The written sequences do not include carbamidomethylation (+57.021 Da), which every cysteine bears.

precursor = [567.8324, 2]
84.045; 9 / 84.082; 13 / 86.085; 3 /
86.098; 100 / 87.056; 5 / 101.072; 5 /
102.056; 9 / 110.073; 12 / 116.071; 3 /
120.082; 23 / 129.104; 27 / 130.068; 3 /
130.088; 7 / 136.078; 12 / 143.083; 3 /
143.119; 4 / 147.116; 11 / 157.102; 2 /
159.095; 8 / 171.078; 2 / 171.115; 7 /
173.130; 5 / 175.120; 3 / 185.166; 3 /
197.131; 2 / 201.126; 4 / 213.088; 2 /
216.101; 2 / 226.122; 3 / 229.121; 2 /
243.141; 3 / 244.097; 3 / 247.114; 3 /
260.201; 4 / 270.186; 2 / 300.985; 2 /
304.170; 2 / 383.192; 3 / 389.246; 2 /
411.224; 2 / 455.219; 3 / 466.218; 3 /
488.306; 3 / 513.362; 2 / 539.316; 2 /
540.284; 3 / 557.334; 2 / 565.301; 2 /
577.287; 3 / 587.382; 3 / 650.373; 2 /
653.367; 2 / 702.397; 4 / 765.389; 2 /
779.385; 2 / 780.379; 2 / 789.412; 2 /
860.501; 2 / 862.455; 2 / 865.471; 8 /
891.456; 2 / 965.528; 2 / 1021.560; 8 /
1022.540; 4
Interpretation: IGVYDVVELK
Chance of being right: 99%
Modifications: none; Monoisotopic mass: 1133.6332 Da; Mass error: +15.0 ppm; Explained intensity: 61%; From protein: Cleavage and polyadenylation specificity factor subunit 7 (CPSF7, Q8N684); Position in protein: 105-114; Species: Homo sapiens; Measured neutral mass: 1133.650 Da; Termini: one end was not made by the enzyme; Order not shown by the fragments: none
Peaks accounted for: immonium E-H2O 84.045, immonium K-NH3 84.082, immonium L/I 86.098, immonium E 102.056, y1-H2O 129.104, y1-NH3 130.088, immonium Y 136.078, a2 143.119, y1 147.116, b2 171.115, internal VE-CO 201.126, internal VE 229.121, y2 260.201, b3 270.186, y3 389.246, y4 488.306, y5 587.382, y6 702.397, y7 865.471, y9 1021.560

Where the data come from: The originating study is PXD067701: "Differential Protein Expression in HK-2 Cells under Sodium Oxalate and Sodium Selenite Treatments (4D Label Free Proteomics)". Source organism: Homo sapiens. Sample details: strain: HK-2; material: cells; treatment: sodium oxalate. Proteins were digested with trypsin. MS2 spectra: HCD, acquired on Q Exactive.